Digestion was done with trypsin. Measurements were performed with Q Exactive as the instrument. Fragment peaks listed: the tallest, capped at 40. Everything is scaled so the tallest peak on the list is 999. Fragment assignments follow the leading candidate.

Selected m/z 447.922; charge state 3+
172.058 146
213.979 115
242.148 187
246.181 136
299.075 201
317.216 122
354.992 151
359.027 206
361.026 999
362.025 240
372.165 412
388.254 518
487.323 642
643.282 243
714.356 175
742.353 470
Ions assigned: 246.181 [y(2)]; 317.216 [y(3)]; 388.254 [y(4)]; 487.323 [y(5)]; 372.165 [b(3)]; 643.282 [b(6)]; 742.353 [b(7)]; 714.356 [a(7)]; 242.148 [VAA internal]
Candidates, best first: {"YAHVGDVIVAAVK": "99%"}
Chemical formula: C62H100N16O17